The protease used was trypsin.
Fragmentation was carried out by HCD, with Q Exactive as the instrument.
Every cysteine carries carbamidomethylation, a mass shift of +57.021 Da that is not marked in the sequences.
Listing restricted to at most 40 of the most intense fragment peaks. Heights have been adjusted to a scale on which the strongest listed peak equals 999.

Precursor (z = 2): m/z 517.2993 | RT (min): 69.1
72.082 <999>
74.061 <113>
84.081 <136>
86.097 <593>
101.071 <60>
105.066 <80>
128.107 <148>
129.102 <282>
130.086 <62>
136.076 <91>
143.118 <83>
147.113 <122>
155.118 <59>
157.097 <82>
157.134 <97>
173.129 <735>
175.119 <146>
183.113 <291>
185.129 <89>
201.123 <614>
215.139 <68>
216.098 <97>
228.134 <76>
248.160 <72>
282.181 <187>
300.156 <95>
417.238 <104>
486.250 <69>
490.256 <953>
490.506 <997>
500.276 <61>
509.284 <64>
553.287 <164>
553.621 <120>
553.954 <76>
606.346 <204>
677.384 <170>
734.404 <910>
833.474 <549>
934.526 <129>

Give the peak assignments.
- y1 +K, 147.113
- y2 +T, 248.160
- y6, 606.346
- y7 +A, 677.384
- y8 +G, 734.404
- y9 +V, 833.474
- y9++, 417.238
- y10 +T, 934.526
- b2 +VT, 201.123
- y1-H2O, 129.102
- y1-NH3, 130.086
- b2-H2O, 183.113
- b3-H2O, 282.181
- a2, 173.129
- int VG, 157.097
- int TI, 215.139
- int AGS, 216.098
- int VGA, 228.134
- Imm-V, 72.082
- Imm-T, 74.061
- Imm-K-NH3, 84.081
- Imm-L/I, 86.097

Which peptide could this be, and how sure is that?
1. VTVGAGSTITK (0.99)

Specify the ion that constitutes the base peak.
m/z 72.082 is identified as Imm-V, representing the immonium ion of valine.

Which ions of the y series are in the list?
y1, y2, y6, y7, y8, y9 and y10.

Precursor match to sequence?
Against the calculated m/z of 517.2980, the error is +2.4 ppm.

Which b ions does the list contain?
b2.